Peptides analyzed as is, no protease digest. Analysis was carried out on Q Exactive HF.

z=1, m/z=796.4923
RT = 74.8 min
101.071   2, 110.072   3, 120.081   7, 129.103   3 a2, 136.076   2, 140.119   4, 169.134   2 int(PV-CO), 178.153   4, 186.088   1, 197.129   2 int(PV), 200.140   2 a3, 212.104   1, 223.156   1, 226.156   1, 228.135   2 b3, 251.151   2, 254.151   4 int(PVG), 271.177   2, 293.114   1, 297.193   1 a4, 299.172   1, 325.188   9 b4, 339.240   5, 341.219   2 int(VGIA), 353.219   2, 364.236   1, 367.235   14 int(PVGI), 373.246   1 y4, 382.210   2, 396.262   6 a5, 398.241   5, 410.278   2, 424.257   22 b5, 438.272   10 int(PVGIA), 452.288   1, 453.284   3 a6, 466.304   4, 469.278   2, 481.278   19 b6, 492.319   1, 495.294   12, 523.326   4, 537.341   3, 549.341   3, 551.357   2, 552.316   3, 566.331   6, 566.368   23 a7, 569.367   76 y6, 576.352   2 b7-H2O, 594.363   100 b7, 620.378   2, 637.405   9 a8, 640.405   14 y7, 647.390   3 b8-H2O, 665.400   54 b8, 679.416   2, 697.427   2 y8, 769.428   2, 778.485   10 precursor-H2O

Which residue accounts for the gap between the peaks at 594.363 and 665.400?
The gap is 71.037, which matches alanine (A), residue mass 71.037.

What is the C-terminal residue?
L/I, leucine or isoleucine.

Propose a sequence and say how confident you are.
VGAPVGIAL
Reliability: near certain, 99%

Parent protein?
E3 ubiquitin-protein ligase RNF19A (RNF19A, Q9NV58), residues 369 to 377.

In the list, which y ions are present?
y4, y6, y7 and y8.

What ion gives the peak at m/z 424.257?
That's b5 at m/z 424.257, in other words the first 5 residues (VGAPV), charge 1+.

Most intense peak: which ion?
m/z 594.363 corresponds to b7, i.e. the first 7 residues (VGAPVGI), charge 1+.